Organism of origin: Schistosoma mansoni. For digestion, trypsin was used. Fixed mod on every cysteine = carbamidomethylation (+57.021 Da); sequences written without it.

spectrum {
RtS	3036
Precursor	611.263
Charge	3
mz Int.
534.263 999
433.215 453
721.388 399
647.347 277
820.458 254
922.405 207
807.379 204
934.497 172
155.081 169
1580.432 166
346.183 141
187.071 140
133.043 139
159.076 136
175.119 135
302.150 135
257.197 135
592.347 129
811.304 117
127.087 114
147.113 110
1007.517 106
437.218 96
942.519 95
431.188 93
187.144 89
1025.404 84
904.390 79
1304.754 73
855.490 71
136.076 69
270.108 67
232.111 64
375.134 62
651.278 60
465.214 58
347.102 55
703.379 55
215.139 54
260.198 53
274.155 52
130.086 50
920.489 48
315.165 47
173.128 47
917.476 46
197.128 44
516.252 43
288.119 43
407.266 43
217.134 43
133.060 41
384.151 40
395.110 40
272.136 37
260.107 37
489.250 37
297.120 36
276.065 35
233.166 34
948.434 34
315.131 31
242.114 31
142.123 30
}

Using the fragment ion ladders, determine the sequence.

The precursor has m/z 611.263 and charge 3+, which gives a neutral mass of 1830.767 Da.

y ladder, starting at 19.018 for water plus a proton, read from the C-terminus:
y1 175.119: +156.101 = R
y3 346.183: +171.064 = maybe G + N; order not shown
y4 433.215: +87.032 = S
y5 534.263: +101.048 = T
y6 647.347: +113.084 = L/I
y7 807.379: +160.032 = C(+57.02)
y8 922.405: +115.026 = D
Whole peptide (MH+) minus the last y ion: 909.37 = a gap of unknown composition

Starting from a proton (1.007), the b series reads from the N-terminus:
b2 155.081: +154.074 = maybe G + P; order not shown
b3 302.150: +147.069 = F
b4 465.214: +163.064 = Y
b? 651.278: +186.064 = maybe W, or A + D, or E + G; order not shown
b? 811.304: +160.026 = C(+57.02)
b? 1025.404: +214.100 = maybe D + V; order not shown

From b 811.304, y 922.405 and the neutral mass: 99.07 = V

Combined: <gap 154.074>FY<gap 186.064>CVDCLTS<gap 171.064>R. These steps give only the mass of each gap. Read L as L or I.

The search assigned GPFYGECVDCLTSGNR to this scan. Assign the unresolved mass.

GP weighs 154.074, for the gap of 154.074.
GE weighs 186.064, for the gap of 186.064.
GN weighs 171.064, for the gap of 171.064.
Its calculated mass is 1830.767 Da, and the precursor gives 1830.767.

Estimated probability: 0.99
Assigned peaks: 175.12 y1+, 346.18 y3+, 433.22 y4+, 534.26 y5+, 647.35 y6+, 807.38 y7+, 922.41 y8+, 155.08 b2+, 302.15 b3+, 465.21 b4+, 651.28 b6+, 811.30 b7+, 1025.40 b9+, 272.14 y2-NH3+, 516.25 y5-H2O+, 904.39 y8-H2O+, 127.09 a2+, 274.16 a3+, 437.22 a4+, 187.14 internal LT-CO, 197.13 internal LT-H2O, 215.14 internal LT, 232.11 internal CV-CO, 260.11 internal CV, 276.07 internal DC, 347.10 internal GEC, 375.13 internal CVD, 133.04 C(cam) immonium, 136.08 Y immonium
Probable second peptide in the scan: DATNVENAFLK (2+, m/z 611.31): 147.11 y1+, 187.07 b2+, 260.20 y2+, 288.12 b3+, 407.27 y3+, 592.35 y5+, 721.39 y6+, 820.46 y7+, 934.50 y8+